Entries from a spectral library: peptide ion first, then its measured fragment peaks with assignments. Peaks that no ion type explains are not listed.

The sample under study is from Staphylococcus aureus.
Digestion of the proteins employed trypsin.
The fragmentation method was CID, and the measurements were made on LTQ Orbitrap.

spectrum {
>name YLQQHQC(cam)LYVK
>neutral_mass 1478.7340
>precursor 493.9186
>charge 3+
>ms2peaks
249.160; 4505 a2
277.155; 1890 b2
401.870; 415 y9^3
474.242; 889 y7^2
488.244; 1133 precursor-NH3^3
529.761; 1392 y8-NH3^2
593.790; 10000 y9-NH3^2
602.300; 8878 y9^2
658.842; 3230 y10^2
659.344; 3294 y10^2 isotope
810.419; 383 y6
}
Match confidence: 95%